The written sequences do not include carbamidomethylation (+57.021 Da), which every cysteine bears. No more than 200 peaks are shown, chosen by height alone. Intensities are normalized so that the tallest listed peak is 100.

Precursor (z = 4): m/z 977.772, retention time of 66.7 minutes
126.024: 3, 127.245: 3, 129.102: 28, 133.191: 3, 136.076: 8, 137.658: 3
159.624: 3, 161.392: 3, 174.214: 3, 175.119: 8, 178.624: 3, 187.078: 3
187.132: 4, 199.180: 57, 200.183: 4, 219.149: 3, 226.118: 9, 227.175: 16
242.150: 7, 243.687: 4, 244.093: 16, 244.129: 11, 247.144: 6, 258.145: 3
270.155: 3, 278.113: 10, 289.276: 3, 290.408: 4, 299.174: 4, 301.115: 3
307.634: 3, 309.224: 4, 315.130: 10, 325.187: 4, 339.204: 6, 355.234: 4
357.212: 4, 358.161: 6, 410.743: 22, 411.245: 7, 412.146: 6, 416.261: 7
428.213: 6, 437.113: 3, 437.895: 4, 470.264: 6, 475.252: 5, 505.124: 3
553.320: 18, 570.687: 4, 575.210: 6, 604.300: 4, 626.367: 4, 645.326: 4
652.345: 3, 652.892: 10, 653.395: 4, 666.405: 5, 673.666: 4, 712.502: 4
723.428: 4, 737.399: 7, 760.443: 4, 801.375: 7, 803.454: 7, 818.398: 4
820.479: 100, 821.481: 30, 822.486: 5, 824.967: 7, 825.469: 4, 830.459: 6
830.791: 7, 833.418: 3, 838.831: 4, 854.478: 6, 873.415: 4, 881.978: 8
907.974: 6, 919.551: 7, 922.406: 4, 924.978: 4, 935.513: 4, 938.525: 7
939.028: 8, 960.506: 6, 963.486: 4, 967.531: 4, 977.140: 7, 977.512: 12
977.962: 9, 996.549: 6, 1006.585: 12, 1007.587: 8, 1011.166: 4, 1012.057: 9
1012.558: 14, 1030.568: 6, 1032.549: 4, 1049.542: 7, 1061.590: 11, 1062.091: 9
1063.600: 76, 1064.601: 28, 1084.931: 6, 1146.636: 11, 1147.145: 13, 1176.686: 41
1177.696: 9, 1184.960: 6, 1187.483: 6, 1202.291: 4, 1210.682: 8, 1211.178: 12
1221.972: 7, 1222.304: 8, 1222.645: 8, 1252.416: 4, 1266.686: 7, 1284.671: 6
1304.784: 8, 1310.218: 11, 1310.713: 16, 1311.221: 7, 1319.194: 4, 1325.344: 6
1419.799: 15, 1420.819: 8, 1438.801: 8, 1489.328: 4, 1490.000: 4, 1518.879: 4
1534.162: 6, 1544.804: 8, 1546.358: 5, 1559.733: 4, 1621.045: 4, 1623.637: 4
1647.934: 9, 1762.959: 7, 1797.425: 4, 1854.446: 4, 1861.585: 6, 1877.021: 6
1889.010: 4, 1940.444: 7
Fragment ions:
mz,ion
175.12,y1
416.26,y3
553.32,y4
666.41,y5
723.43,y6
820.48,y7
410.74,y7^2
919.55,y8
1006.59,y9
1063.60,y10
1176.69,y11
1304.78,y12
652.89,y12^2
1419.80,y13
1518.88,y14
1647.93,y15
1762.96,y16
881.98,y16^2
938.53,y17^2
1012.06,y18^2
1061.59,y19^2
1146.64,y21^2
1210.68,y22^2
1310.22,y24^2
1438.80,y26^2
227.18,b2
355.23,b3
470.26,b4
818.40,b7
645.33,b11^2
1544.80,b28^2
325.19,y5-NH3^2
803.45,y7-NH3
1889.01,y34-H2O^2
801.38,b7-NH3
199.18,a2
219.15,internal-VF-CO
242.15,internal-LQ
244.09,internal-QD
244.13,internal-DK
247.14,internal-VF
258.15,internal-EK
278.11,internal-NY
299.17,internal-QGI
301.12,internal-DAN
315.13,internal-QDA
339.20,internal-VEK-H2O
357.21,internal-VEK
358.16,internal-LDE
428.21,internal-LQDA
136.08,imm Y
200.18,a2 iso1
411.25,y7^2 iso1
653.40,y12^2 iso1
821.48,y7 iso1
822.49,y7 iso2
939.03,y17^2 iso1
1007.59,y9 iso1
1012.56,y18^2 iso1
1062.09,y19^2 iso1
1064.60,y10 iso1
1147.15,y21^2 iso1
1177.70,y11 iso1
1211.18,y22^2 iso1
1310.71,y24^2 iso1
1311.22,y24^2 iso2
Assignment: LLQDANYN[Deamidated]VEKAQQGIVFLDEVDKIGSVPGIHQLR
Match confidence: 0.50
Other candidates: LLQDANYNVEKAQQGIVFLDEVDKIGSVPGIHQLR at M+1, probability 0.30; LLQDAN[Deamidated]YNVEKAQQGIVFLDEVDKIGSVPGIHQLR, probability 0.20
Protein: ATP-dependent clpX-like chaperone, mitochondrial (CLPX, O76031) | Organism: Homo sapiens | Measured neutral mass: 3907.059 Da

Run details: Source organism: Homo sapiens. Experimental condition: clinical group: histologically normal; time: fetal; material: ovary; extract: basic reversed-phase peptide fractionation; method: basic reversed-phase fractionation, LTQ Orbitrap Elite; fraction: 01. Proteins were subjected to digestion with trypsin. Fragmentation | HCD.